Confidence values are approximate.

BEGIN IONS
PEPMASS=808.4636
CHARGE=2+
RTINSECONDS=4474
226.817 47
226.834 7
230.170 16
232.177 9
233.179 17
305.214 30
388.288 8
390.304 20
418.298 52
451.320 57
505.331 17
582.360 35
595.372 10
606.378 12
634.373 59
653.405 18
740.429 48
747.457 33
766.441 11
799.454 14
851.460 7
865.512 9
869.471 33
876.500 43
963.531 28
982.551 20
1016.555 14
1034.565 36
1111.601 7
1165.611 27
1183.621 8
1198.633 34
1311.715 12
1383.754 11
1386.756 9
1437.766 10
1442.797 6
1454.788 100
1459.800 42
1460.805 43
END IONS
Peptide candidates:
1. [+304.2071]-LSEIESAMK[+304.2071] (0.99)
Modified residues: a TMTpro tag on the N-terminus and a TMTpro tag on K9; Molecular formula: C58[13C]14H124N12[15N]4O22S; Calculated monoisotopic mass: 1614.9148 Da; Matched intensity: 61%; Protein match: Xanthine dehydrogenase (xdhA, Q6MJY3); Residues whose order the peaks leave open: none
Peak annotations:
intact tag: 305.214
a1: 390.304
b1: 418.298
y1: 451.320
b2: 505.331
y2: 582.360
a3: 606.378
b3: 634.373
y4: 740.429
b4: 747.457
parent-H2O++: 799.454
y5-H2O: 851.460
y5: 869.471
b5: 876.500
b6: 963.531
y6: 982.551
b7-H2O: 1016.555
b7: 1034.565
y7: 1111.601
b8: 1165.611
y8: 1198.633

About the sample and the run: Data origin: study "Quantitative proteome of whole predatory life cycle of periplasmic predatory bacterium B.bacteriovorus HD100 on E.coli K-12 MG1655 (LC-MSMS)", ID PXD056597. The sample under study is from Bdellovibrio bacteriovorus HD100. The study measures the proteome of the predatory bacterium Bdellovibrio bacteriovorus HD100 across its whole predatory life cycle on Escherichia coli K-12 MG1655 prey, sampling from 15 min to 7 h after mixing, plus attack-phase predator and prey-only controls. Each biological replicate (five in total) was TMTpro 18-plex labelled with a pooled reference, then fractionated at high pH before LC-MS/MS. Conditions of this sample: strain: HD100 and K-12 MG1655; material: cell pellet; genotype: wild type; medium: Ca/HEPES buffer. The proteins were cleaved with trypsin. The peptides were measured on Orbitrap Fusion Lumos.